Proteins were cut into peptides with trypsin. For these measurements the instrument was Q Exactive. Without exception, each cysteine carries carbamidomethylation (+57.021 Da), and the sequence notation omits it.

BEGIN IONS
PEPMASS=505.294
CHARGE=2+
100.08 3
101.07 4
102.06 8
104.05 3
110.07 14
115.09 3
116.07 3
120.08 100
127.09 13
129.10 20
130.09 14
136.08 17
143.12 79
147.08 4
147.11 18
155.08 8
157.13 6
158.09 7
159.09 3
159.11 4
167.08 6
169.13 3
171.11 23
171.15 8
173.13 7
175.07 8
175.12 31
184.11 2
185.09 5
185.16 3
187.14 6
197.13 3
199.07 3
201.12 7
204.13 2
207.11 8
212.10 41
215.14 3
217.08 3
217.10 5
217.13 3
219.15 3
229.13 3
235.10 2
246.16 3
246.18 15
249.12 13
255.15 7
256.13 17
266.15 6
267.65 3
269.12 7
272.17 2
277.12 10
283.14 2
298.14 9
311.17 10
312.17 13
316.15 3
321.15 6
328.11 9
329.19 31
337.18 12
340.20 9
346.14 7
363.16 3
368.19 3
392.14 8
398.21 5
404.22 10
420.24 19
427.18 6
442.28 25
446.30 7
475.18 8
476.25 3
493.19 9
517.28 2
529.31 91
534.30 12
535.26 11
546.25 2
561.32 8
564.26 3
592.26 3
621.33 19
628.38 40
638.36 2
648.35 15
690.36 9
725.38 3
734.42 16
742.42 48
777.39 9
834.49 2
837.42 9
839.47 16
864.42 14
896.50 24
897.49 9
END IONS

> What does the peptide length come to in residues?
10 residues long.

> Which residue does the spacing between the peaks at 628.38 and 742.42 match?
The spacing comes out at 114.04. That corresponds to asparagine (N), residue mass 114.04.

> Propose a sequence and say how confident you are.
LGPNVSIGPR
Estimated confidence: 0.99

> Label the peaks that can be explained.
143.12 (a2), 158.09 (y1-NH3), 171.11 (b2), 175.12 (y1), 255.15 (y2-NH3), 269.12 (int. GPN), 272.17 (y2), 311.17 (int. PNV), 312.17 (y3-NH3), 329.19 (y3), 368.19 (int. GPNV), 398.21 (int. PNVS), 420.24 (y8 2+), 442.28 (y4), 529.31 (y5), 628.38 (y6), 742.42 (y7), 839.47 (y8), 896.50 (y9)

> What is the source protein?
Mannose-1-phosphate guanyltransferase (NCU05937, Q7S2E1), residues 339 to 348.

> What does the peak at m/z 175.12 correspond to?
mz=175.12; ion=y1; description=the last residue (R), charge 1+